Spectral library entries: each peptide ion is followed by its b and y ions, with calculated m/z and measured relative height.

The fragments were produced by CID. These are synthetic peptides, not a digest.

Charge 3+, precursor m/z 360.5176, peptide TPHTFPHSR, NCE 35
168.587	1 b3(2+)
175.119	1 y1
199.108	22 b2
200.109	4 y3(2+)
219.111	1 b4(2+)
248.635	21 y4(2+)
262.151	15 y2
292.645	2 b5(2+)
322.169	4 y5(2+)
336.167	4 b3
341.171	3 b6(2+)
372.693	15 y6(2+)
399.210	9 y3
409.701	3 b7(2+)
437.214	1 b4
441.222	100 y7(2+)
453.217	1 b8(2+)
489.749	8 y8(2+)
496.263	15 y4
584.283	2 b5
643.331	3 y5
681.336	1 b6
744.379	2 y6

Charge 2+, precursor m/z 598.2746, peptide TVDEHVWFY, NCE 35
182.081	20 y1
201.123	9 b2
316.150	2 b3
329.150	73 y2
341.164	1 b6(2+)
376.182	2 y5(2+)
434.203	1 b7(2+)
445.193	1 b4
498.217	5 y7(2+)
507.738	60 b8(2+)
515.229	8 y3
547.751	1 y8(2+)
582.252	3 b5
614.297	1 y4
681.320	18 b6
751.356	3 y5
867.400	100 b7
880.399	1 y6
995.426	42 y7
1014.468	86 b8
1094.494	1 y8

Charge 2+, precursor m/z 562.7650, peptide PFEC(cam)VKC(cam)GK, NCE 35
204.134	13 y2
245.128	35 b2
296.168	2 y5(2+)
364.165	46 y3
374.171	39 b3
376.183	9 y6(2+)
381.186	4 b6(2+)
461.202	6 b7(2+)
489.712	9 b8(2+)
492.260	45 y4
514.239	81 y8(2+)
534.202	34 b4
591.328	29 y5
633.270	29 b5
751.359	66 y6
761.365	25 b6
880.402	100 y7
921.396	17 b7
978.417	24 b8
1027.470	23 y8

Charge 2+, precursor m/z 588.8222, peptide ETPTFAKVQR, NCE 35
175.119	2 y1
231.098	1 b2
301.193	1 y5(2+)
303.178	3 y2
328.150	1 b3
374.727	2 y6(2+)
388.203	1 b7(2+)
402.246	7 y3
425.251	2 y7(2+)
429.198	1 b4
473.777	100 y8(2+)
524.301	16 y9(2+)
530.341	6 y4
576.266	1 b5
601.378	9 y5
647.304	1 b6
748.446	6 y6
775.398	1 b7
849.494	3 y7
874.467	1 b8
946.547	9 y8
1002.525	1 b9
1047.595	1 y9

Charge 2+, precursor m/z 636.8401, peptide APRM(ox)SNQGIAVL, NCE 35
231.170	3 y2
302.207	2 y3
325.198	1 b3
401.187	1 b7(2+)
415.292	1 y4
429.698	2 b8(2+)
472.234	7 b4
472.313	7 y5
486.240	17 b9(2+)
521.759	46 b10(2+)
552.795	2 y10(2+)
559.266	1 b5
571.293	100 b11(2+)
600.372	3 y6
601.322	3 y11(2+)
673.309	2 b6
714.414	1 y7
801.367	5 b7
801.446	5 y8
858.389	2 b8
948.482	1 y9
971.473	12 b9
1042.510	9 b10
1104.583	1 y10
1141.578	1 b11

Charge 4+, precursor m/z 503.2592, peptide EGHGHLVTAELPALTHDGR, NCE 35
174.087	1 y3(2+)
175.119	1 y1
187.071	1 b2
191.079	1 b4(2+)
195.763	1 y5(3+)
211.103	1 b6(3+)
232.140	8 y2
233.458	1 y6(3+)
242.617	5 y4(2+)
244.126	1 b7(3+)
257.137	1 y7(3+)
277.808	1 b8(3+)
289.487	2 y8(3+)
293.141	7 y5(2+)
301.487	1 b9(3+)
316.151	7 b6(2+)
324.130	1 b3
327.182	1 y9(3+)
347.167	4 y3
349.683	3 y6(2+)
365.685	29 b7(2+)
370.196	1 y10(3+)
381.152	1 b4
382.196	1 b11(3+)
385.201	3 y7(2+)
393.875	2 y11(3+)
414.547	2 b12(3+)
416.209	7 b8(2+)
427.558	7 y12(3+)
433.728	39 y8(2+)
451.728	6 b9(2+)
460.581	5 y13(3+)
484.226	26 y4
490.270	17 y9(2+)
498.275	1 y14(3+)
509.604	1 b15(3+)
516.249	3 b10(2+)
518.211	3 b5
554.791	19 y10(2+)
562.969	6 y16(3+)
572.791	8 b11(2+)
585.274	10 y5
590.309	21 y11(2+)
593.632	5 b17(3+)
608.655	7 y17(3+)
621.317	1 b12(2+)
627.662	1 y18(3+)
631.295	7 b6
640.833	100 y12(2+)
656.836	4 b13(2+)
690.367	10 y13(2+)
698.358	4 y6
713.378	2 b14(2+)
730.363	3 b7
746.910	1 y14(2+)
763.902	1 b15(2+)
769.395	2 y7
815.439	1 y15(2+)
831.411	1 b8
832.431	1 b16(2+)
843.950	1 y16(2+)
866.448	10 y8
902.448	1 b9
979.532	1 y9
1031.490	1 b10
1108.575	1 y10
1144.575	1 b11

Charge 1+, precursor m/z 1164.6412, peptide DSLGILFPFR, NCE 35
373.172	1 b4
419.240	2 y3
486.256	1 b5
566.309	2 y4
599.340	1 b6
679.393	1 y5
746.408	1 b7
792.477	1 y6
843.461	1 b8
849.498	2 y7
962.582	2 y8
990.529	1 b9
1049.614	100 y9

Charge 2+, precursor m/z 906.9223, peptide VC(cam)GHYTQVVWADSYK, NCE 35
260.106	1 b2
310.176	6 y2
317.128	2 b3
397.208	29 y3
423.682	1 b7(2+)
454.187	19 b4
473.216	4 b8(2+)
484.248	3 y8(2+)
512.235	16 y4
522.750	1 b9(2+)
548.277	6 y9(2+)
583.272	28 y5
615.790	5 b10(2+)
617.250	38 b5
651.308	2 b11(2+)
680.333	4 y11(2+)
718.298	16 b6
748.862	19 y12(2+)
752.338	9 b13(2+)
769.352	100 y6
777.373	27 y13(2+)
833.870	12 b14(2+)
846.356	20 b7
857.388	27 y14(2+)
868.420	47 y7
945.425	40 b8
967.488	26 y8
1044.493	60 b9
1095.547	18 y9
1196.595	70 y10
1230.572	23 b10
1301.609	13 b11
1359.658	51 y11
1416.636	10 b12
1496.717	2 y12
1503.669	3 b13
1553.738	10 y13
1666.732	5 b14

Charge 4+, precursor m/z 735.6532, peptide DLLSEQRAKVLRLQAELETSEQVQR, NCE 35
229.118	6 b2
303.178	8 y2
330.177	1 y5(2+)
342.202	4 b3
347.861	1 b9(3+)
373.693	2 y6(2+)
380.884	1 b10(3+)
402.246	12 y3
418.579	1 b11(3+)
421.722	2 b7(2+)
424.217	6 y7(2+)
429.234	2 b4
457.241	2 b8(2+)
470.612	2 b12(3+)
508.307	1 b13(3+)
521.288	2 b9(2+)
530.305	28 y4
545.280	3 y9(2+)
550.993	3 b14(3+)
558.277	1 b5
570.822	5 b10(2+)
574.672	4 b15(3+)
600.659	4 y15(3+)
617.686	12 b16(3+)
627.364	4 b11(2+)
633.681	2 y16(3+)
645.320	17 y11(2+)
655.381	34 b17(3+)
659.347	38 y5
676.380	3 y17(3+)
686.336	6 b6
698.395	63 b18(3+)
705.415	11 b12(2+)
709.350	10 y12(2+)
732.078	1 b19(3+)
746.379	35 y6
752.092	4 y19(3+)
761.089	6 b20(3+)
765.892	4 y13(2+)
804.103	16 b21(3+)
825.986	11 b14(2+)
837.793	16 y21(3+)
842.437	4 b7
843.942	4 y14(2+)
847.427	70 y7
861.505	43 b15(2+)
866.803	71 y22(3+)
879.812	11 b23(3+)
900.484	8 y15(2+)
904.498	100 y23(3+)
913.474	6 b8
922.498	10 b24(3+)
926.026	61 b16(2+)
942.193	3 y24(3+)
950.018	7 y16(2+)
976.469	17 y8
982.568	37 b17(2+)
1014.066	3 y17(2+)
1041.569	3 b9
1047.089	51 b18(2+)
1049.584	6 y18(2+)
1089.553	10 y9
1097.613	11 b19(2+)
1127.635	1 y19(2+)
1140.637	2 b10
1141.129	2 b20(2+)
1191.664	1 y20(2+)
1205.651	7 b21(2+)
1218.596	1 y10
1253.721	1 b11
1269.680	3 b22(2+)
1289.633	1 y11
1299.702	1 y22(2+)
1319.214	1 b23(2+)
1356.244	1 y23(2+)
1417.692	1 y12
1530.776	1 y13

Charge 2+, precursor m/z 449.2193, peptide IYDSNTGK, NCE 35
147.113	4 y1
204.134	6 y2
210.116	1 y4(2+)
277.155	27 b2
305.182	1 y3
311.146	2 y6(2+)
392.182	6 b3
419.225	2 y4
479.214	1 b4
506.257	8 y5
593.257	1 b5
621.284	100 y6
694.304	10 b6
751.326	11 b7
784.347	20 y7

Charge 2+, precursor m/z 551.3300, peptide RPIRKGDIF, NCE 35
166.086	1 y1
254.161	1 b2
262.177	1 b4(2+)
279.170	1 y2
290.160	1 y5(2+)
326.224	6 b5(2+)
354.735	2 b6(2+)
367.245	3 b3
368.211	1 y6(2+)
412.248	100 b7(2+)
424.753	1 y7(2+)
451.219	1 y4
468.791	8 b8(2+)
473.279	4 y8(2+)
523.346	3 b4
579.314	3 y5
651.441	1 b5
708.463	1 b6
735.415	1 y6
823.490	1 b7
848.499	1 y7
936.574	1 b8
945.552	11 y8

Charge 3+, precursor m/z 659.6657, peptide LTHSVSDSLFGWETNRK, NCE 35
209.132	1 y3(2+)
215.139	3 b2
259.656	2 y4(2+)
303.214	2 y2
313.169	2 b6(2+)
324.177	1 y5(2+)
352.198	7 b3
414.198	3 b8(2+)
417.217	5 y6(2+)
417.257	5 y3
439.230	5 b4
445.728	12 y7(2+)
518.305	11 y4
519.262	14 y8(2+)
538.298	7 b5
544.275	7 b10(2+)
619.320	30 y10(2+)
625.330	10 b6
647.347	30 y5
665.825	1 b12(2+)
676.833	3 y11(2+)
720.349	34 y12(2+)
730.346	2 b13(2+)
740.357	5 b7
769.884	18 y13(2+)
813.400	100 y14(2+)
827.389	3 b8
833.426	7 y6
837.892	2 b15(2+)
881.929	44 y15(2+)
890.448	12 y7
915.942	5 b16(2+)
932.453	3 y16(2+)
940.473	5 b9
1037.516	4 y8
1087.542	3 b10
1144.563	4 b11
1150.600	1 y9
1237.632	1 y10
1330.643	1 b12
1439.691	1 y12
1538.760	1 y13

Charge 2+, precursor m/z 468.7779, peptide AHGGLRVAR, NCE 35
162.077	2 b4(2+)
175.119	57 y1
209.103	100 b2
246.156	13 y2
251.166	5 y4(2+)
266.125	18 b3
323.146	8 b4
336.219	13 y6(2+)
345.224	23 y3
346.204	16 b7(2+)
364.730	68 y7(2+)
381.722	17 b8(2+)
433.259	74 y8(2+)
436.230	35 b5
501.326	10 y4
592.331	16 b6
614.410	8 y5
671.431	9 y6
691.400	15 b7
728.453	47 y7
762.437	95 b8